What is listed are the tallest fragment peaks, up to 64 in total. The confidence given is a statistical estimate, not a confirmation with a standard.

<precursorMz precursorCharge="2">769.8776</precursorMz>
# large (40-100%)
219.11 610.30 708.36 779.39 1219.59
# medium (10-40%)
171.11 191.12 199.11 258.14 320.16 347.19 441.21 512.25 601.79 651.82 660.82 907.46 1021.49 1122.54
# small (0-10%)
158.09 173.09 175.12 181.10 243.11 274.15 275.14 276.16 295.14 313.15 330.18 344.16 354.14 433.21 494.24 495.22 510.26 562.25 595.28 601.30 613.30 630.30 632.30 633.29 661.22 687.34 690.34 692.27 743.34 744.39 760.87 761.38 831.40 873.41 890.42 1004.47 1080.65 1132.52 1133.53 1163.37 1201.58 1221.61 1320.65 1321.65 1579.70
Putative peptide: FATPTNQAPTYAEK
Confidence: very strong, 99%
Modifications: none | Formula: C69H103N17O23 | Monoisotopic mass: 1537.7413 Da | Mass error: -0.4 ppm | From protein: GTPase Obg (obg, O67849) | Neutral mass: 1537.741 Da | Order not shown by the fragments: F1-A2, P9-T10, E13-K14
Fragment ions:
- 610.30: y11^2+
- 708.36: y6
- 1219.59: y11
- 219.11: b2
- 779.39: y7
- 191.12: a2
- 1021.49: y9
- 660.82: y12^2+
- 651.82: y12-H2O^2+
- 1122.54: y10
- 320.16: b3
- 199.11: int. TP
- 347.19: y3
- 171.11: int. TP-CO
- 907.46: y8
- 512.25: int. PTNQA
- 441.21: int. PTNQ
- 258.14: y2-H2O
- 601.79: y11-NH3^2+
- 276.16: y2
- 890.42: y8-NH3
- 761.38: y7-H2O
- 313.15: int. PTN
- 510.26: y4
- 243.11: int. NQ
- 433.21: int. APTY
- 601.30: y11-H2O^2+
- 173.09: int. AT
- 295.14: int. PTN-H2O
- 1004.47: y9-NH3
- 690.34: y6-H2O
- 687.34: y13-H2O^2+
- 181.10: int. TP-H2O
- 743.34: b7-NH3
- 1321.65: y12 isotope
- 632.30: b6
- 344.16: int. TNQ
- 1201.58: y11-H2O
- 1320.65: y12
- 760.87: p-H2O^2+
- 831.40: b8

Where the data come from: Sample: Aquifex aeolicus. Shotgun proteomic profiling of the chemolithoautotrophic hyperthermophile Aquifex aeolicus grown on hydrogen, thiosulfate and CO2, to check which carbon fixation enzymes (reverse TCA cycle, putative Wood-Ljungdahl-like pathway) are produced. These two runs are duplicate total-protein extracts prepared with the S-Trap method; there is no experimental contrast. Sample conditions: strain: VF5; material: cells; medium: SME mineral medium with thiosulfate under H2/CO2; time: late exponential phase; extract: total protein extract (5% SDS), S-Trap digestion. Protein digestion was performed with trypsin. Measured on Q Exactive (HCD).